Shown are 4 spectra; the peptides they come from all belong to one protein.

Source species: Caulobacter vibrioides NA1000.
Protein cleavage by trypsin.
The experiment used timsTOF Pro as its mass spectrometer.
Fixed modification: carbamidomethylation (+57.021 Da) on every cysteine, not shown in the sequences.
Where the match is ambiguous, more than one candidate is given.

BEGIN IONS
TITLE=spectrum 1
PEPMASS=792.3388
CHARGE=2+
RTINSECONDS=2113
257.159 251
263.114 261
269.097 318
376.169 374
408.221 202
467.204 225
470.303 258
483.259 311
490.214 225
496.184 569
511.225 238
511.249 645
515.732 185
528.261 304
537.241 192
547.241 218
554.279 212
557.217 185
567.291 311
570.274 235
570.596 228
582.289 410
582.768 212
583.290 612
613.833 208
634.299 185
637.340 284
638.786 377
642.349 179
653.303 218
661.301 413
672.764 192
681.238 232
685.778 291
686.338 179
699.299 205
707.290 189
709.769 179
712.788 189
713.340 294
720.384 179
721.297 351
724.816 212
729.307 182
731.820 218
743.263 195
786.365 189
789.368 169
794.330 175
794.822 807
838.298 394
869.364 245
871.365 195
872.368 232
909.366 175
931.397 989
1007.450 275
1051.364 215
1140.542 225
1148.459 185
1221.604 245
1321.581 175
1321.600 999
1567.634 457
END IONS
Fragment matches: 376.169 (y(3)), 483.259 (a(6)), 490.214 (y(4)), 496.184 (internal-AM(+15.99)YN), 511.249 (b(6)), 582.289 (b(7)), 713.340 (b(8)), 871.365 (y(7)), 931.397 (b(10)), 1321.600 (b(13))
Match: APDAGVAMAM(+15.99)YNLDE
Assignment confidence: 0.95
Also possible: none

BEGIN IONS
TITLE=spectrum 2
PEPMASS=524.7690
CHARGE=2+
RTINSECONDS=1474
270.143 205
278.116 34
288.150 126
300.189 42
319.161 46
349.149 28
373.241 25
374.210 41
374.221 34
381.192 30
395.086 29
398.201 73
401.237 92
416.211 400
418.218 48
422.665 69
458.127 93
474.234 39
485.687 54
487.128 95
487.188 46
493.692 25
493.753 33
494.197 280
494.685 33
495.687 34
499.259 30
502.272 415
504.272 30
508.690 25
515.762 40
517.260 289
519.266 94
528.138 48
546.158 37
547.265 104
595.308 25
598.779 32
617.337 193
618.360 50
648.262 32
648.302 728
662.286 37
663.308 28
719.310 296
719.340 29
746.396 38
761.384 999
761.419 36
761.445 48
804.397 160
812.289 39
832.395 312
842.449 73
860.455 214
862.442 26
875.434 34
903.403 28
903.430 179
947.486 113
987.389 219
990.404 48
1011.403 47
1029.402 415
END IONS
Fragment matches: 270.143 (b(3)-18), 288.150 (b(3)), 300.189 (internal-SVL), 319.161 (y(3)), 373.241 (a(4)), 381.192 (y(7)^2), 398.201 (y(4)-18), 401.237 (b(4)), 416.211 (y(4)), 499.259 (y(5)-18), 515.762 (prec-18^2), 517.260 (y(5)), 648.302 (y(6)), 761.384 (y(7)), 842.449 (y(8)-18), 860.455 (y(8)), 947.486 (y(9))
Match: TSVLMTPDGK
Assignment confidence: 0.99
Also possible: none

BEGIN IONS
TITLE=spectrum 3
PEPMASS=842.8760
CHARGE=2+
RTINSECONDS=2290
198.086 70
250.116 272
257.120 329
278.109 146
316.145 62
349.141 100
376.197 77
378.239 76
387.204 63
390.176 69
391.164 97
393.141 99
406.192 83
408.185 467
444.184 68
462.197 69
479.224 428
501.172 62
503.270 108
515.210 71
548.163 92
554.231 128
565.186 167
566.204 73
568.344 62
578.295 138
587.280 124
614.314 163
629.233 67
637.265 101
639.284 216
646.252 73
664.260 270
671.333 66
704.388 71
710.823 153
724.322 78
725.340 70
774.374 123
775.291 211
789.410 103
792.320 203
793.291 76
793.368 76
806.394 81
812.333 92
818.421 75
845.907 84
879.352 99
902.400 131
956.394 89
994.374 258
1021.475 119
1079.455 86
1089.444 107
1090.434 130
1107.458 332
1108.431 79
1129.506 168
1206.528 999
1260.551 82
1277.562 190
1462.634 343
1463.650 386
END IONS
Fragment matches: 250.116 (a(2)), 278.109 (b(2)), 390.176 (y(4)-18), 391.164 (y(4)-17), 393.141 (b(3)), 408.185 (y(4)), 462.197 (y(5)-17), 479.224 (y(5)), 548.163 (b(5)-17), 565.186 (b(5)), 578.295 (y(6)), 646.252 (b(6)-18), 664.260 (b(6)), 775.291 (b(7)-17), 792.320 (b(7)), 806.394 (y(8)), 879.352 (b(8)), 994.374 (b(9)), 1021.475 (y(10)), 1089.444 (b(10)-18), 1090.434 (b(10)-17), 1107.458 (b(10)), 1206.528 (b(11)), 1260.551 (b(12)-17), 1277.562 (b(12)), 1462.634 (b(14)), 1463.650 (b(14) iso1)
Match: NYDGDVQSDIVAQGFG
Assignment confidence: 0.99
Also possible: none

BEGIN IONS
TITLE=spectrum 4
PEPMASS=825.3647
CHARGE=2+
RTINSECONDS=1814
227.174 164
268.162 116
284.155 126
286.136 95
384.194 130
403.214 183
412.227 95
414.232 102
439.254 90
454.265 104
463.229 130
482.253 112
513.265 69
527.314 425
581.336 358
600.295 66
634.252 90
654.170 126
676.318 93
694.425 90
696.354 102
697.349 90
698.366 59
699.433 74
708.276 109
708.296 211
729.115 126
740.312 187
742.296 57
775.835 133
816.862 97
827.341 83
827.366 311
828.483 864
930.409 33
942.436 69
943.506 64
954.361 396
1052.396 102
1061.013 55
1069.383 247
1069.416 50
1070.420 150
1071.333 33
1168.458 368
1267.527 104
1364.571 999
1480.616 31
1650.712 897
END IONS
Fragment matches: 286.136 (b(3)), 454.265 (a(5)), 482.253 (b(5)), 581.336 (b(6)), 634.252 (y(5)-17), 696.354 (b(7)), 708.296 (y(6)), 740.312 (y(13)^2), 775.835 (y(14)^2), 816.862 (prec-17^2), 942.436 (b(9)), 954.361 (y(8)), 1069.383 (y(9)), 1168.458 (y(10)), 1267.527 (y(11)), 1364.571 (y(12))
Match: VAN(+0.98)PVVDMDGDEMTR
Assignment confidence: 0.98
Also possible: none

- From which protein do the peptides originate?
  Isocitrate dehydrogenase [NADP] (CCNA_02607, A0A0H3C9I5).

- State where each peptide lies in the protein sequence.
  VANPVVDMDGDEMTR (6-20), APDAGVAMAMYNLDE (171-185), NYDGDVQSDIVAQGFG (269-284), TSVLMTPDGK (290-299).

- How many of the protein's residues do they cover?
  The sequence coverage is 56 of 403 residues, equal to 14%.